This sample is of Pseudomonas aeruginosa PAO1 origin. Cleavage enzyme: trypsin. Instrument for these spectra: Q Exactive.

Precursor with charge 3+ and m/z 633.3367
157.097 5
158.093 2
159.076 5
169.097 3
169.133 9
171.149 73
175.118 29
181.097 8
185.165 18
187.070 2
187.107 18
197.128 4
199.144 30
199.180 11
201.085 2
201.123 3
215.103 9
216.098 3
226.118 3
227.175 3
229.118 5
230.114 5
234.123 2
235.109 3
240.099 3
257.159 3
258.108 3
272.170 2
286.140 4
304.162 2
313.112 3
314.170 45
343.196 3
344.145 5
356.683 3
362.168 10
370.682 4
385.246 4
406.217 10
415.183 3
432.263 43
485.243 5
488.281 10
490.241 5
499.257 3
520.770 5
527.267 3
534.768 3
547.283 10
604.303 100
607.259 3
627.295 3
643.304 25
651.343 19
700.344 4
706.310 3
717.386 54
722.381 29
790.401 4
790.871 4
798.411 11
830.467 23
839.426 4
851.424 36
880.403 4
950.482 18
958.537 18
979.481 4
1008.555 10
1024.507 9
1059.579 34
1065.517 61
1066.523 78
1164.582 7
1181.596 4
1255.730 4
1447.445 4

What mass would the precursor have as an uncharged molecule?
Evaluating 3 × (m/z − 1.00728) gives 1896.988 Da.

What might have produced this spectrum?
VGEDKNPVTGALLGDASVR - 0.99

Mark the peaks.
157.097: b2; 158.093: y1-NH3; 175.118: y1; 230.114: int TGA; 257.159: y2-NH3; 286.140: b3; 343.196: int TGAL; 362.168: b7-NH3(2+); 370.682: b7(2+); 490.241: b10-H2O(2+); 499.257: b10(2+); 534.768: b11(2+); 547.283: y5; 604.303: y6; 643.304: b6; 717.386: y7; 798.411: y16-NH3(2+); 830.467: y8; 839.426: b8; 958.537: y10; 979.481: b10-H2O; 1059.579: y11; 1164.582: b12-NH3

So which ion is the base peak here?
mz=604.303; ion=y6; description=the last 6 residues (GDASVR), charge 1+